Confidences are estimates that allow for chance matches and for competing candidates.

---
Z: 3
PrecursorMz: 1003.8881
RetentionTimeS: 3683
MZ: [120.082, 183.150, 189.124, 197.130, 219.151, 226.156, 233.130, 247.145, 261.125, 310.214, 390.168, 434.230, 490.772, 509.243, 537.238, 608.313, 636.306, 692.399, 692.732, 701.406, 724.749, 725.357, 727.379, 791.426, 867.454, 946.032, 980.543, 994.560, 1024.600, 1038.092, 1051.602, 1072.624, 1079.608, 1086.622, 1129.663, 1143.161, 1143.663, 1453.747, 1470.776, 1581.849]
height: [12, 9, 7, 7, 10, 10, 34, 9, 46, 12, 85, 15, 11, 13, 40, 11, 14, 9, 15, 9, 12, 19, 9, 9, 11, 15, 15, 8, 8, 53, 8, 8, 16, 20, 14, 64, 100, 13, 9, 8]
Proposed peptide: (pyro)-QPAGPKPAHIVSGTEKPVLLAPIPYEFVA
Confidence: 90%
Next best: none in contention
Modified residues: cyclisation to pyroglutamate on the N-terminus; Molecular formula: C143H221N33O38; Theoretical neutral mass: 3008.6375 Da; Explained intensity: 69%; Bond coverage: 10 of 28; From protein: Large ribosomal subunit protein eL21 (LOC113508567, A0A7E5X4C0); Residues: 131-159; Residues the ladder does not order: Q1-H9, S12-E15, P17-L19, L20-A21, P24-F27, V28-A29
Fragment assignments: {"120.082": "imm F", "189.124": "y2", "310.214": "internal-PVL", "390.168": "internal-PYE", "434.230": "b9²⁺", "490.772": "b10²⁺", "537.238": "internal-PYEF", "636.306": "internal-PYEFV", "725.357": "y6", "727.379": "b15²⁺", "791.426": "b16²⁺", "867.454": "b9", "946.032": "b19²⁺", "980.543": "b10", "1038.092": "b21²⁺", "1079.608": "b11", "1086.622": "b22²⁺", "1143.161": "b23²⁺", "1143.663": "b23²⁺+i", "1453.747": "b15", "1581.849": "b16"}

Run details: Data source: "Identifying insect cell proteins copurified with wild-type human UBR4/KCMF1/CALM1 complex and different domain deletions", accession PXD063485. The material is from Trichoplusia ni. Sample details: strain: High Five cells; material: purified recombinant human UBR4/KCMF1/CALM1 complex with copurified insect proteins; extract: HisTrap affinity and size-exclusion purification. The protease here was trypsin. MS/MS on Orbitrap Exploris 480, fragmentation by HCD.